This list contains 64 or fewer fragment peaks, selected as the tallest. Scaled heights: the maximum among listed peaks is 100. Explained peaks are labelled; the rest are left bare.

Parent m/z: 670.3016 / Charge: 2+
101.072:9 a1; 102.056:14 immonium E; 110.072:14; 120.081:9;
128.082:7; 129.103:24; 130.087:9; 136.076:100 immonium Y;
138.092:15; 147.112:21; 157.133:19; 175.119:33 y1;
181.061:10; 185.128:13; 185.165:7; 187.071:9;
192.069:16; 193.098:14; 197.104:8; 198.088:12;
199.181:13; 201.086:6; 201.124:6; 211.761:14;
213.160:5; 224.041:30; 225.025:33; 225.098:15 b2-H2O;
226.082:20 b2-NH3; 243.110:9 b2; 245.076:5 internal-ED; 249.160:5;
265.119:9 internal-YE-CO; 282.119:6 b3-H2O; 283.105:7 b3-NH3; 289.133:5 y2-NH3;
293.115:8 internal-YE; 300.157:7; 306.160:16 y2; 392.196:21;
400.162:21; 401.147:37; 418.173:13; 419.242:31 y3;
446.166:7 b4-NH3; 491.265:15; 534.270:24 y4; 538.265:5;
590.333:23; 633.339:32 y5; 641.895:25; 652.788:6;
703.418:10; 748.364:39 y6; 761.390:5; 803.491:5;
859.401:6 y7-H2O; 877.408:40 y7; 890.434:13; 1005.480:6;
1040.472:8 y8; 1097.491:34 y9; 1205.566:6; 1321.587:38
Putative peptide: QNGYEDVDIMR (very strong, 99%)
Modifications: none; Formula: C55H86N16O21S; Calculated monoisotopic mass: 1338.5874 Da; Error: +0.9 ppm; Intensity explained: 45%; Backbone bonds with an ion: 9 of 10; From protein: Sporulation initiation phosphotransferase B (spo0B, P06535); Residues: 167-177; Taxon: Bacillus subtilis; Order taken from the database: Q1-N2

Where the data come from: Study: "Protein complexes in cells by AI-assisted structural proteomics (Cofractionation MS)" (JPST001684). Biological source: Bacillus subtilis subsp. subtilis str. 168. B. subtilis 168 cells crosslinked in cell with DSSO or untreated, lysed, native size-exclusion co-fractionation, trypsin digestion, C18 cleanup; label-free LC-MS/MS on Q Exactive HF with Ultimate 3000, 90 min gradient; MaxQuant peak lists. Recorded for this sample: strain: 168. The peptides result from digestion with trypsin.